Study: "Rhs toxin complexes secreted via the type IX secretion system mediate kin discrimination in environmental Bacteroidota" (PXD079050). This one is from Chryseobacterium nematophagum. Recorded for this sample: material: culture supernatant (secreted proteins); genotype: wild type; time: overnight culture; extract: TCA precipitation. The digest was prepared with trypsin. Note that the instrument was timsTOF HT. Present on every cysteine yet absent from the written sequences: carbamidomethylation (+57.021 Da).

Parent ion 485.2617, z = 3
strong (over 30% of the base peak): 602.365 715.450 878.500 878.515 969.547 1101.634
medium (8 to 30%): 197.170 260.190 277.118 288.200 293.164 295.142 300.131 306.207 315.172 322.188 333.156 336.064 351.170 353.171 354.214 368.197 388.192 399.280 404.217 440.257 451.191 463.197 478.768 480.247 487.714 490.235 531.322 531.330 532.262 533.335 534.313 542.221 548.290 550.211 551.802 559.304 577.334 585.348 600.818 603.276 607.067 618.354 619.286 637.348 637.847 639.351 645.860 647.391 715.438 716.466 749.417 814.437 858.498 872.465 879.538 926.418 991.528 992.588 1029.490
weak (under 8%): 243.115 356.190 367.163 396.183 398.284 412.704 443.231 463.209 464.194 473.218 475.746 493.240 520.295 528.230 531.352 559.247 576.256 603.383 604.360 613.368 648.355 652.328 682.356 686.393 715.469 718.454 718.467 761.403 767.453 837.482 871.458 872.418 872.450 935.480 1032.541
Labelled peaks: [(288.200, "y(2) +IR"), (531.322, "y(4) +DK"), (602.365, "y(5) +A"), (715.450, "y(6) +L"), (878.515, "y(7) +Y"), (645.860, "y(11)^2"), (463.197, "b(4)"), (1101.634, "y(9)-H2O"), (637.348, "y(11)-NH3^2"), (559.247, "b(5)-NH3"), (300.131, "int. GNQ"), (637.847, "y(11)-NH3^2 M+1")]
Candidate: YGNQLYLADKIR [confident]
Formula: C66H104N18O19
Calculated monoisotopic mass: 1452.7725 Da
Matched intensity: 26%
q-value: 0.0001
Measured neutral mass: 1452.763 Da
Order not shown by the fragments: G2-Q4, D9-K10, I11-R12